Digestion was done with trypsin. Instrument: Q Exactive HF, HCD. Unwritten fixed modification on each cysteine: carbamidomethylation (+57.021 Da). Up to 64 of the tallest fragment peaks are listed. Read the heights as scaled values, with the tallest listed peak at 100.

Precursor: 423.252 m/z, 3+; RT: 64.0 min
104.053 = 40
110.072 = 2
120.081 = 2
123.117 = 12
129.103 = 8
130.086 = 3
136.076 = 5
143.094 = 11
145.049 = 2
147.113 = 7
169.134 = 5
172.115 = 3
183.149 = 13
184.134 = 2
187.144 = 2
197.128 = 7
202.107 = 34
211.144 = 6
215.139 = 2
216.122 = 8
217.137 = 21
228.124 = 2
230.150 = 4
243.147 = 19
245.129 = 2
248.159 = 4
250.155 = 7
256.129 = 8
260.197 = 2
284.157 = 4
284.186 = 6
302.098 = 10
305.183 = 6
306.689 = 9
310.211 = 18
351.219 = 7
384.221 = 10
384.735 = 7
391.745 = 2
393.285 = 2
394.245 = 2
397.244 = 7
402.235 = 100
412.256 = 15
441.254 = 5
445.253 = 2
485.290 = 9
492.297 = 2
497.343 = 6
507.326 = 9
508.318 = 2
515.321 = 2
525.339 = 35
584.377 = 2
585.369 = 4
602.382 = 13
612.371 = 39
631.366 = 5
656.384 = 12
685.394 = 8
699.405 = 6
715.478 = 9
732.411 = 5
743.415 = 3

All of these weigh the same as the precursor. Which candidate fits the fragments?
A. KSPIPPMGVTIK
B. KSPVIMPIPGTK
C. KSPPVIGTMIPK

Candidate B. Matches (b and y ions) = 2 for A, 11 for B and 1 for C.

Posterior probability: 0.99
Fragment annotation: imm(M) (104.053) | y1-18 (129.103) | y1-17 (130.086) | y1 (147.113) | internal PV-28 (169.134) | internal PI-28 (183.149) | internal PV (197.128) | internal PI (211.144) | internal IM-28 (217.137) | y2-18 (230.150) | internal IM (245.129) | y2 (248.159) | internal PGT (256.129) | y3 (305.183) | y6(2+) (306.689) | internal PVI (310.211) | y4-18 (384.221) | b4-18 (394.245) | internal SPVI (397.244) | y4 (402.235) | b4 (412.256) | internal PVIM (441.254) | a5 (497.343) | b5-18 (507.326) | b5-17 (508.318) | y5 (515.321) | b5 (525.339) | y6 (612.371) | b6 (656.384) | y7 (743.415)